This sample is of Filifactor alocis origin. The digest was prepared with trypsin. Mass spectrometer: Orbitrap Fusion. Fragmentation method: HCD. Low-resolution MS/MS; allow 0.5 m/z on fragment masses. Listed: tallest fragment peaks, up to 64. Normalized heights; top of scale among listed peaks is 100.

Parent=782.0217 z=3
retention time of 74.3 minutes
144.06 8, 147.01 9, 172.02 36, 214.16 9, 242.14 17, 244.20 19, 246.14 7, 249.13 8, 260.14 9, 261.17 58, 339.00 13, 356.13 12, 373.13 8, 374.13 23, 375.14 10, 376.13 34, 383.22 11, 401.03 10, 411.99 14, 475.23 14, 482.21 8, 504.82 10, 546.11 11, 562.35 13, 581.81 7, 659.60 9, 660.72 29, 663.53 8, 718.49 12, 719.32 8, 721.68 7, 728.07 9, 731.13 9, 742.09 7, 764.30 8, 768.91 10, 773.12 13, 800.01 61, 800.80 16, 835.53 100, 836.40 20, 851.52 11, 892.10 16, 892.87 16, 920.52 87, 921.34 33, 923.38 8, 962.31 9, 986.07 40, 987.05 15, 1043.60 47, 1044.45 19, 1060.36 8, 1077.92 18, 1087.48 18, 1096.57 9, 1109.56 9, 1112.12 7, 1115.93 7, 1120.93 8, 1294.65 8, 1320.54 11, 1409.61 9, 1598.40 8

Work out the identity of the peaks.
147.01: y1 +K
261.17: y2 +N
376.13: y3 +D
475.23: y4 +V
482.21: y8^2+
1320.54: y12
660.72: y12^2+
718.49: y13^2+ +D
800.01: y14^2+ +Y
835.53: y15^2+ +A
892.10: y16^2+ +I
920.52: y17^2+ +G
986.07: y18^2+ +M
1043.60: y19^2+ +D
1087.48: y20^2+ +S
1115.93: y21^2+ +G
172.02: b2 +NG
374.13: b4 +SD
242.14: b3-17
356.13: b4-18
144.06: a2
244.20: y2-17 or b5-18^2+

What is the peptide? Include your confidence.
NGSDMGIAYDGDADRFLAVDNK, 99%